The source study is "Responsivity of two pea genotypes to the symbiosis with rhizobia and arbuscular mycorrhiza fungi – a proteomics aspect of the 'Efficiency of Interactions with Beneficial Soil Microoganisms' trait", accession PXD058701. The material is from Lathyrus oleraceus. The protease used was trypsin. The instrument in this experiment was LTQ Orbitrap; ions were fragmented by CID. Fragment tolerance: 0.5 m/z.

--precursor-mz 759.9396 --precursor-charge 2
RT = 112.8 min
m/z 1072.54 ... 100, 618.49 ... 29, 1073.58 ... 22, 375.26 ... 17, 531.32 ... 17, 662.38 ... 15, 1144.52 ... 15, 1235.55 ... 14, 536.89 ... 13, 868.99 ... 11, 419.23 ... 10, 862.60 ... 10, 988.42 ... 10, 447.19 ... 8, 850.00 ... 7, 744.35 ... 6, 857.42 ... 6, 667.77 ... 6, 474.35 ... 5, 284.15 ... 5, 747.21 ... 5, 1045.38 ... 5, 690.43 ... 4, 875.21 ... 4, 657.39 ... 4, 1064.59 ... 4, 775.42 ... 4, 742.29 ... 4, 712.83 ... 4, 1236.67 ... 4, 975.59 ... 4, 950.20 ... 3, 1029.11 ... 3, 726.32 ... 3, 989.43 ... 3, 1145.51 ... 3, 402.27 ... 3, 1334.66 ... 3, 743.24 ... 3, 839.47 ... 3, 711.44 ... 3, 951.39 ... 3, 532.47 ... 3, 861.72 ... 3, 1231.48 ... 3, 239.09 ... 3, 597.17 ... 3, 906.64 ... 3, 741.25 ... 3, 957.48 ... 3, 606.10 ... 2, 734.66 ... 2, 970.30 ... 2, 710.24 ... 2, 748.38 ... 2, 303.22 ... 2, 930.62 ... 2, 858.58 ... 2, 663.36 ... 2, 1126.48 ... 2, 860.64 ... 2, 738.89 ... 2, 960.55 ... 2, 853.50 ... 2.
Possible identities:
* LAVYPLSLMGVSIR	99%
Precursor mass error: +0.4 ppm | Intensity explained: 77% | Bond coverage: 11 of 13 | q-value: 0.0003 | Protein: Isocitrate lyase (KIW84_036285, A0A9D4Y472) | Location: 242-255 | Measured neutral mass: 1517.865 Da | Order not fixed by the main ion series: L1-A2, I13-R14
Fragment matches: 284.15 b3; 375.26 y3; 419.23 a4; 447.19 b4; 474.35 y4; 531.32 y5; 532.47 y5 iso1; 536.89 y10++; 618.49 y11++; 657.39 b6; 662.38 y6; 663.36 y6 iso1; 726.32 b7-H2O; 744.35 b7; 775.42 y7; 839.47 b8-H2O; 857.42 b8; 858.58 b8 iso1; 862.60 y8; 957.48 y9-H2O; 975.59 y9; 988.42 b9; 989.43 b9 iso1; 1045.38 b10; 1072.54 y10; 1073.58 y10 iso1; 1126.48 b11-H2O; 1144.52 b11; 1145.51 b11 iso1; 1231.48 b12; 1235.55 y11; 1236.67 y11 iso1; 1334.66 y12